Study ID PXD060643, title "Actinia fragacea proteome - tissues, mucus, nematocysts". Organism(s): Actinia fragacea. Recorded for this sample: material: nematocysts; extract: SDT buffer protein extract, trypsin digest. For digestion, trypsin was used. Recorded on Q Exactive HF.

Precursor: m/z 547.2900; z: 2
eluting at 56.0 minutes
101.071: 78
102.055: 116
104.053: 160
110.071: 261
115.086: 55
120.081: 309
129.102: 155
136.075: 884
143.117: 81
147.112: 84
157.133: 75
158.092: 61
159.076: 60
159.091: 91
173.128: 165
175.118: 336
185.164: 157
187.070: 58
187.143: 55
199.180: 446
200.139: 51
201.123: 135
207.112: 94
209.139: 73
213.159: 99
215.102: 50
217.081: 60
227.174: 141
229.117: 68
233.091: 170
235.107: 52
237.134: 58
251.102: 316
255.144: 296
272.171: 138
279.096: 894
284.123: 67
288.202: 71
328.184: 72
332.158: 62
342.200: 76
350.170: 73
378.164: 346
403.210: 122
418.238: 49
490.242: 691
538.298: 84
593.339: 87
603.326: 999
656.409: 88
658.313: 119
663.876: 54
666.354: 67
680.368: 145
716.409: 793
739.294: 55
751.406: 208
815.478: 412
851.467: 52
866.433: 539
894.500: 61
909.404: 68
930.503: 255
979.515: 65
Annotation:
* 175.12 = y1 +R
* 272.17 = y2 +P
* 403.21 = y3 +M
* 490.24 = y4 +S
* 603.33 = y5 +L
* 716.41 = y6 +L
* 815.48 = y7 +V
* 930.50 = y8 +D
* 279.10 = b2 +YD
* 378.16 = b3 +V
* 158.09 = y1-NH3
* 255.14 = y2-NH3
* 251.10 = a2
* 350.17 = a3
* 173.13 = internal LS-CO
* 185.16 = internal VL-CO
* 201.12 = internal LS
* 213.16 = internal VL
* 215.10 = internal DV
* 328.18 = internal DVL
* 104.05 = imm(M)
* 136.08 = imm(Y)
Best match: YDVLLSMPR (firm, 99%)
PTMs: none
Calculated monoisotopic mass: 1092.5638 Da
Matched intensity: 61%
Bond coverage: 8 of 8
Neutral mass: 1092.565 Da
Residues whose order the peaks leave open: none
Probably co-isolated: LLDASTFIGR (2+, m/z 546.81): b2 227.17, b3 342.20, y5 593.34, y6 680.37, y7 751.41, y8 866.43, y9 979.52